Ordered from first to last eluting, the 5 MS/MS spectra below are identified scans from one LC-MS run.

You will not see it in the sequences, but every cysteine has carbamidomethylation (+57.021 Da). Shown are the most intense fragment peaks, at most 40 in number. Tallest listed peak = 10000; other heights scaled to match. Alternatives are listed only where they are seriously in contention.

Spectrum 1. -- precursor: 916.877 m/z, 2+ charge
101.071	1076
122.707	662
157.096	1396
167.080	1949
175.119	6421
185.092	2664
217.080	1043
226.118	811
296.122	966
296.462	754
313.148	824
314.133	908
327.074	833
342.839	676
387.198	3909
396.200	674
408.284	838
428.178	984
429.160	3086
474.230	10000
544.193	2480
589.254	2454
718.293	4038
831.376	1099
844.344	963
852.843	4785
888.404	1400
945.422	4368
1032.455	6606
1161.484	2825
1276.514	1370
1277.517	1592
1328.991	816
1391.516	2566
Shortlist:
1. GAPSQ(+0.98)DDESGGIEDSPDR, almost certain
PTMs: deamidation on Q5 | Share of listed intensity explained: 86%
Labelled peaks: y4 474.230, y10 1032.455, y1 175.119, y16++ 852.843, y9 945.422, y6 718.293, y3 387.198, int PSQ(+0.98)D 429.160, y11 1161.484, int PS 185.092, y5 589.254, int PS-H2O 167.080, y12 13C 1277.517, y8 888.404, int PS-CO 157.096, y12 1276.514, y7 831.376, a2 101.071, int SQ(+0.98) 217.080, int PSQ(+0.98)-H2O 296.122, y16-NH3++ 844.344, int PSQ(+0.98) 314.133, b4 313.148, b3 226.118

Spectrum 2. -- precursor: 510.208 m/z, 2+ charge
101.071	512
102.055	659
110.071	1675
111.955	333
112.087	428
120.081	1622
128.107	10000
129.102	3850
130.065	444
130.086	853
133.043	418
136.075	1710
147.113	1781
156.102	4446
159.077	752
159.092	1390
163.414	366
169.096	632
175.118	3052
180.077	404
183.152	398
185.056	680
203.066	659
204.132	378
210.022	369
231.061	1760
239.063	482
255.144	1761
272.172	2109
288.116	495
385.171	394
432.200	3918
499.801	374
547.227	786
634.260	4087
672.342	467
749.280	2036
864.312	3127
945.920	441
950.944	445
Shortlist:
1. (+42.01)-LDDSDCPR, almost certain
PTMs: acetylation on the N-terminus | Share of listed intensity explained: 65%
Labelled peaks: a1 128.107, b1 156.102, y5 634.260, y3 432.200, y7 864.312, y1 175.118, y2 272.172, y6 749.280, y2-NH3 255.144, int DD 231.061, y4 547.227, int DS-H2O 185.056, int DS 203.066, imm(R-NH3) 112.087, imm(C(cam)) 133.043

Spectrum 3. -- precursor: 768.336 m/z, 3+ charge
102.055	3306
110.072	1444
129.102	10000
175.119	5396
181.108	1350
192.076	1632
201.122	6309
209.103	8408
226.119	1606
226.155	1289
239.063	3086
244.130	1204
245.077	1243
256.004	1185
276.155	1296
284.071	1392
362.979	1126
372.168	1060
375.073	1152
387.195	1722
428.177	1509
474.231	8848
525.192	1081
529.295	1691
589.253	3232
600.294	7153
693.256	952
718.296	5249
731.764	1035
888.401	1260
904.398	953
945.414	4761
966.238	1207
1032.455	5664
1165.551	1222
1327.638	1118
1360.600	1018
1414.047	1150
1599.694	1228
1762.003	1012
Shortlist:
1. DLN(+0.98)KGAPSQDDESGGIEDSPDR, highly likely
PTMs: deamidation on N3 | Share of listed intensity explained: 55%
Labelled peaks: y4 474.231, b6 600.294, a2 201.122, y10 1032.455, y1 175.119, y6 718.296, y9 945.414, imm(E) 102.055, y5 589.253, y3 387.195, int GAP 226.119, int PSQD 428.177, y8 888.401, int DE 245.077, int N(+0.98)K 244.130

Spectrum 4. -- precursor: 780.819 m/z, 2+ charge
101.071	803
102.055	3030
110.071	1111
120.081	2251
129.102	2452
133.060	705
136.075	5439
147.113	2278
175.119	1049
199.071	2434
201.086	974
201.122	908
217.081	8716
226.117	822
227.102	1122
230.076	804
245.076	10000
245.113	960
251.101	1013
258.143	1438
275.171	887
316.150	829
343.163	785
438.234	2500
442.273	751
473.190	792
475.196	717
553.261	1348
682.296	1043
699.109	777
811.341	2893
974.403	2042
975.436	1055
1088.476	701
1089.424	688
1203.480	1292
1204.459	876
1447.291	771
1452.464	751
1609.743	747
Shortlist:
1. N(+0.98)EIDNYEEDYQK, almost certain
PTMs: deamidation on N1 | Share of listed intensity explained: 69%
Labelled peaks: b2 245.076, a2 217.081, imm(Y) 136.075, imm(E) 102.055, y6 811.341, y3 438.234, y1-H2O 129.102, y1 147.113, y7 974.403, y2-NH3 258.143, y4 553.261, y9 1203.480, y5 682.296, y2 275.171, int DN 230.076, imm(Q) 101.071, b4 473.190, int IDN 343.163

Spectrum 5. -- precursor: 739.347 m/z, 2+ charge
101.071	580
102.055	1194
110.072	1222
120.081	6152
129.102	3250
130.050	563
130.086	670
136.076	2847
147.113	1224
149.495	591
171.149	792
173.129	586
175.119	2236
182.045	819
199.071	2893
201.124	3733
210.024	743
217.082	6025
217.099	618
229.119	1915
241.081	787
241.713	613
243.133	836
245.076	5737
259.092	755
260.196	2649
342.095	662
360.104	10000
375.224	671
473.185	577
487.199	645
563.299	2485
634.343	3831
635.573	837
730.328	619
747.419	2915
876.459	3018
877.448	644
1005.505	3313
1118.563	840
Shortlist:
1. N(+0.98)EDLEEIASTDLK, almost certain
PTMs: deamidation on N1 | Share of listed intensity explained: 70%
Labelled peaks: b3 360.104, a2 217.082, b2 245.076, y6 634.343, int DL-CO 201.124, y9 1005.505, y1-H2O 129.102, y8 876.459, y7 747.419, y2 260.196, y5 563.299, int DL 229.119, y1 147.113, imm(E) 102.055, int LE 243.133, int EE-H2O 241.081, int EE 259.092, y3 375.224, y1-NH3 130.086, b3-H2O 342.095, int EDLE 487.199, b4 473.185

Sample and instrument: The sample derives from Homo sapiens. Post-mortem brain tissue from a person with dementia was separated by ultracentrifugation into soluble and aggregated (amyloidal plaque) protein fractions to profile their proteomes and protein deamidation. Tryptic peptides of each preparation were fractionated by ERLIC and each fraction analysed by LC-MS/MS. Sample conditions: run type: fraction series; material: post-mortem brain tissue; clinical group: dementia; fraction: ERLIC fraction 21. Proteins were cut into peptides with trypsin. Peptides were fragmented with HCD.